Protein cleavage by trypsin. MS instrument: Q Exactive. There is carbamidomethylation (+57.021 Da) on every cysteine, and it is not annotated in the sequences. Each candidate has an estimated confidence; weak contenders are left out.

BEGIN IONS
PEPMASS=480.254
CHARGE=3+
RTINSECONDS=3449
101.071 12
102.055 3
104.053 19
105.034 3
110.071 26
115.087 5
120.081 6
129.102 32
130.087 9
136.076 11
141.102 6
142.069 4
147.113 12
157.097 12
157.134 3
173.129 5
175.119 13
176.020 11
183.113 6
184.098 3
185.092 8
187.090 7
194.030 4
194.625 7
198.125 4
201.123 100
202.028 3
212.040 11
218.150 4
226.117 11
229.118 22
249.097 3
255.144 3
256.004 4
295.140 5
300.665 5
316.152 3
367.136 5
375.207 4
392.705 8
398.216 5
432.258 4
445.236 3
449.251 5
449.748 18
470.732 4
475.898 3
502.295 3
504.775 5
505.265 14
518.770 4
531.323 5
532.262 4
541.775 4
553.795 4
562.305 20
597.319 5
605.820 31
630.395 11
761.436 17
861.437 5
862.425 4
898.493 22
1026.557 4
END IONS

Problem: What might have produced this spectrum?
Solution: DLSPQHMVVREK
Estimated confidence: 99%

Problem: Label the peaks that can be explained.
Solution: 147.113 = y1 | 432.258 = y3 | 531.323 = y4 | 630.395 = y5 | 761.436 = y6 | 898.493 = y7 | 449.748 = y7++ | 1026.557 = y8 | 562.305 = y9++ | 375.207 = y9+++ | 605.820 = y10++ | 229.118 = b2 | 316.152 = b3 | 129.102 = y1-H2O | 130.087 = y1-NH3 | 504.775 = y8-H2O++ | 505.265 = y8-NH3++ | 553.795 = y9-NH3++ | 597.319 = y10-NH3++ | 201.123 = a2 | 157.097 = int(SP-CO) | 185.092 = int(SP) | 198.125 = int(PQ-CO) | 226.117 = int(PQ) | 101.071 = immonium Q | 102.055 = immonium E | 104.053 = immonium M | 110.071 = immonium H